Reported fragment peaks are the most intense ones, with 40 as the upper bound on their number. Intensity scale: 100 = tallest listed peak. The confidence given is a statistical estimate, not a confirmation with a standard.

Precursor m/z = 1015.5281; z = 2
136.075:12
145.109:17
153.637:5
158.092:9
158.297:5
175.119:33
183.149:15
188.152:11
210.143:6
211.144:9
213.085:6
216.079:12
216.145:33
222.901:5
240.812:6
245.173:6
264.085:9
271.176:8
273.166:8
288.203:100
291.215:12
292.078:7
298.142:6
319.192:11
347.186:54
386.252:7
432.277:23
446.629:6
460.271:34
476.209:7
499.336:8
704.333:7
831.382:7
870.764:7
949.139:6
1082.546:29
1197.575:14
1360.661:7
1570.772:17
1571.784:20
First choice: [+144.1021]-AMLPLYDTGSGTIYDLR - 0.90
Chemical formula: C88[13C]3H144N21[15N]O28S
Calculated monoisotopic mass: 2029.0312 Da
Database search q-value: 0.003
Protein: D-glucuronyl C5-epimerase (Glce, Q9EPS3)
Order not shown by the fragments: P4-Y6, T8-D15
Interpreted peaks: 136.075 (imm(Y)); 145.109 (whole tag); 158.092 (y1-NH3+); 175.119 (y1+); 183.149 (internal LP-CO); 188.152 (a1+); 211.144 (internal LP); 216.145 (b1+); 271.176 (y2-NH3+); 288.203 (y2+); 319.192 (a2+); 347.186 (b2+); 432.277 (a3+); 460.271 (b3+); 1082.546 (y10+); 1197.575 (y11+); 1570.772 (y14+); 1571.784 (y14+ 13C)

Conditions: Origin (species): Mus musculus. Sample conditions: material: sperm; itraq mix: Cmtm4 knockout and wild type. Digestion protease: trypsin. MS used: Q Exactive.